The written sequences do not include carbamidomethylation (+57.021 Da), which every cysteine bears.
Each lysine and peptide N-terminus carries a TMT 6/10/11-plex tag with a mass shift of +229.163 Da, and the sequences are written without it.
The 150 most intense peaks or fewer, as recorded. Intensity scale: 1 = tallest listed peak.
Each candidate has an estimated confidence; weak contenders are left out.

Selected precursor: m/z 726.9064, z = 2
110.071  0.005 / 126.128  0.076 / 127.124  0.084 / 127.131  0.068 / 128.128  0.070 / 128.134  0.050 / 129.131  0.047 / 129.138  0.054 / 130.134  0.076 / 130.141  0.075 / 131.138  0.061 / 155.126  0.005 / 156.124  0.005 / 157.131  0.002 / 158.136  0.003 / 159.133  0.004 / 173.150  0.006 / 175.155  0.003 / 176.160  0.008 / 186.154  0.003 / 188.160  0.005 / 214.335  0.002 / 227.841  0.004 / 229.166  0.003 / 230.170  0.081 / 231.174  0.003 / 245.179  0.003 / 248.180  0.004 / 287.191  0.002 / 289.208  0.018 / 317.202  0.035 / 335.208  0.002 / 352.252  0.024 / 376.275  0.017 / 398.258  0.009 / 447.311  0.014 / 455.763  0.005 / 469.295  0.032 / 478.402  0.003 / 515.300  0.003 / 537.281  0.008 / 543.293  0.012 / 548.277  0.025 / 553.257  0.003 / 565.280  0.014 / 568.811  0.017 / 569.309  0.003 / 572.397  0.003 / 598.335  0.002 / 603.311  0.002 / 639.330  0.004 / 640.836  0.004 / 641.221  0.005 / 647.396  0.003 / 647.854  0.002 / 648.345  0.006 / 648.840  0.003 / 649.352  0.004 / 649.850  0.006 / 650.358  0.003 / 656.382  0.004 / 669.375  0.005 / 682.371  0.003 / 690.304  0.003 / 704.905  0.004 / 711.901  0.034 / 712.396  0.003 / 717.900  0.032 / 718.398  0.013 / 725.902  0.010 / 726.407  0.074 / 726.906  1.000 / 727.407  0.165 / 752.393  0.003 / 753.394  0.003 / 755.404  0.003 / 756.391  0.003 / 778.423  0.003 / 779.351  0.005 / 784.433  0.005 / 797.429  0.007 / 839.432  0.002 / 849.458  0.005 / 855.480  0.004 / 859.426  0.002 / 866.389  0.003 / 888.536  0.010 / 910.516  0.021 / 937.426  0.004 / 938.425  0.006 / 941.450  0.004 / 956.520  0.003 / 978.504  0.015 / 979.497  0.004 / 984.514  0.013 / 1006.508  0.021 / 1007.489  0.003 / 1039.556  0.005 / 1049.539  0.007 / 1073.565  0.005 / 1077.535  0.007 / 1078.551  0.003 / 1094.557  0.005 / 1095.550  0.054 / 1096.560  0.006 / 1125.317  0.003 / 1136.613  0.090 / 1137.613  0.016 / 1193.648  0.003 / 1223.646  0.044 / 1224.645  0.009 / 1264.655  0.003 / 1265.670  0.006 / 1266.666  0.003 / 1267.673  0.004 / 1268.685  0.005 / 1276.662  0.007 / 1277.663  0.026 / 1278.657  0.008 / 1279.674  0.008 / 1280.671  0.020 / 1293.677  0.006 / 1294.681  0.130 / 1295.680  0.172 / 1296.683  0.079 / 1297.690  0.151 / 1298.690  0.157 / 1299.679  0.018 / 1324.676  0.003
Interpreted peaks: reporter at 126.128 | reporter at 127.124 | reporter at 127.131 | reporter at 128.128 | reporter at 128.134 | reporter at 129.131 | reporter at 129.138 | reporter at 130.134 | reporter at 130.141 | reporter at 131.138 | intact tag at 230.170 | intact tag isotope at 231.174 | a1 at 289.208 | b1 at 317.202 | y1 at 376.275 | y2 at 447.311 | y6++ at 455.763 | a3 at 515.300 | b3 at 543.293 | y8++ at 568.811 | y8++ isotope at 569.309 | y3 at 598.335 | b4 at 656.382 | y4 at 669.375 | int. PELQAE(+21.98) at 690.304 | parent-H2O++ at 717.900 | parent-H2O++ isotope at 718.398 | parent++ at 726.906 | parent++ isotope at 727.407 | b5 at 784.433 | y5 at 797.429 | b6 at 855.480 | y6 at 910.516 | a7 at 978.504 | b7 at 1006.508 | y7 at 1039.556 | a8 at 1049.539 | b8 at 1077.535 | y8 at 1136.613 | y8 isotope at 1137.613
Best match: SPELQAEAK, carrying a sodium ion in place of a proton (+21.982 Da) at an undetermined site
How sure: 0.90
Source protein: Apolipoprotein A-II (APOA2, P02652); Taxon: Homo sapiens; Precursor neutral mass: 1451.798 Da

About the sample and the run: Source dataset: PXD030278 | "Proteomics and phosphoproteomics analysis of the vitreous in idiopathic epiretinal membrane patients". Taxonomy: Homo sapiens. The study characterizes the vitreous proteome and phosphoproteome of patients with idiopathic epiretinal membrane, compared with patients with idiopathic macular hole as controls, to find fibrosis-related biomarkers and therapeutic targets. Samples were TMT-labelled and pooled, with parallel reaction monitoring used for verification. Recorded for this sample: material: vitreous humor. Protease for the digest: trypsin. The instrument in this experiment was Orbitrap Exploris 480; ions were fragmented by HCD.